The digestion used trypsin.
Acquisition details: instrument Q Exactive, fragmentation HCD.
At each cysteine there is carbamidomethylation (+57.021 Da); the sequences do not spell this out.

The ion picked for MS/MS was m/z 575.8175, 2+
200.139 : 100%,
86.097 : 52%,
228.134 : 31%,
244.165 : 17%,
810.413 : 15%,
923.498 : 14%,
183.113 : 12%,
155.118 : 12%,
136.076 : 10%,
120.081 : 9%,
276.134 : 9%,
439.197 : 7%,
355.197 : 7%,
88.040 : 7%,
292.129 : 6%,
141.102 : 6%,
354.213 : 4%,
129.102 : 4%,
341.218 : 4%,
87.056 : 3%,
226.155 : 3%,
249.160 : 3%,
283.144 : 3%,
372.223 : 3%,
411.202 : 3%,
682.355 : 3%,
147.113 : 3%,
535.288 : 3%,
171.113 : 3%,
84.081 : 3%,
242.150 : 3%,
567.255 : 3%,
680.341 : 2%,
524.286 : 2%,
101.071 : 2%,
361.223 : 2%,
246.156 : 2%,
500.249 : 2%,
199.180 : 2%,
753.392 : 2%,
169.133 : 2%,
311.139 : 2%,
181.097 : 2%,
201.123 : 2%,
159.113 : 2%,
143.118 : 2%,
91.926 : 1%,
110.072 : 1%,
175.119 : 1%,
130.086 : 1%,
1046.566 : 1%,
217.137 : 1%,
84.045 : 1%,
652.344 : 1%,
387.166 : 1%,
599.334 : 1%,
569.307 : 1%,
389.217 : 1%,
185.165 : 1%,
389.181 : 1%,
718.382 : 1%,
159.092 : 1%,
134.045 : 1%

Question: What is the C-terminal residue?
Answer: Lysine [K].

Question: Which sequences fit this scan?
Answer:
  NIIGAFYQPK - 99%

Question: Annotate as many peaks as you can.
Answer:
y1 +K: 147.113
y2 +P: 244.165
y3 +Q: 372.223
y4 +Y: 535.288
y5 +F: 682.355
y6 +A: 753.392
y7 +G: 810.413
y8 +I: 923.498
b2 +NI: 228.134
b3 +I: 341.218
y1-H2O: 129.102
y1-NH3: 130.086
y2-H2O: 226.155
y3-H2O: 354.213
y3-NH3: 355.197
a1: 87.056
a2: 200.139
int IG-CO: 143.118
int IG: 171.113
int IGA: 242.150
int GAF: 276.134
int FY-CO: 283.144
int YQ: 292.129
int FY: 311.139
int YQP: 389.181
int IGAF: 389.217
int FYQ: 439.197
imm(Q-NH3): 84.045
imm(K-NH3): 84.081
imm(L/I): 86.097
imm(Q): 101.071
imm(F): 120.081
imm(Y): 136.076

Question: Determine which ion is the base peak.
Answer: m/z 200.139 is a2: the first 2 residues (NI), charge 1+, minus CO.

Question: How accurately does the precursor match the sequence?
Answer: Using the theoretical m/z of 575.8164, one obtains an error of +1.9 ppm.

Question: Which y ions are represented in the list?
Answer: y1, y2, y3, y4, y5, y6, y7 and y8.